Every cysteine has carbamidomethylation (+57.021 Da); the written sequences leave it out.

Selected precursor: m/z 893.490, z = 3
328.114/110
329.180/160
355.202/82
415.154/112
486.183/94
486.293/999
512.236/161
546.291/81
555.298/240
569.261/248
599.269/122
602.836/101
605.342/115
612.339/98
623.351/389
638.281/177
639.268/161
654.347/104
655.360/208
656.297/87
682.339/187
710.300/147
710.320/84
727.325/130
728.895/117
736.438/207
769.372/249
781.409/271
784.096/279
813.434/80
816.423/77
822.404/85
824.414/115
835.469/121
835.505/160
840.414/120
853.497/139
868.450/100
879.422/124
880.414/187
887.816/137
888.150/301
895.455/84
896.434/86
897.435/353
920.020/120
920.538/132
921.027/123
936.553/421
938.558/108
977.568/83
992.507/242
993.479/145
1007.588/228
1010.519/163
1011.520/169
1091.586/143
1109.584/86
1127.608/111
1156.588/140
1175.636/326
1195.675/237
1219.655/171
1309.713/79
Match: QLSPDDALGIVLFNSTATVLHPIEK (99%)
Modifications: none
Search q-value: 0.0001
Peak labels:
y4: 486.293
y8: 936.553
y5: 623.351
b9: 897.435
y22^2: 1175.636
p-17^3+i: 888.150
y22^3: 784.096
int(PDDALG): 569.261
b10-18: 992.507
y11: 1195.675
y9: 1007.588
y12^2: 655.360
y6: 736.438
b9-17: 880.414
b6-18: 638.281
b10+i: 1011.520
b10: 1010.519
int(PDDAL): 512.236
b6-17: 639.268
b3: 329.180
y7: 835.505
b7-17: 710.300
b10-17: 993.479
b11-18: 1091.586
p-17^3: 887.816
b7: 727.325
b9-18: 879.422
y17^2: 920.020
b8: 840.414
y13^2: 728.895
y5-18: 605.342
int(PDD): 328.114
b6: 656.297
b11: 1109.584
b8-18: 822.404
y12: 1309.713

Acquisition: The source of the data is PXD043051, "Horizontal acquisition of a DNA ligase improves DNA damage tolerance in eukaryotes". Taxon: Adineta vaga. Recorded for this sample: material: whole animal soluble protein extract. Digest: trypsin. Acquisition instrument: timsTOF Pro.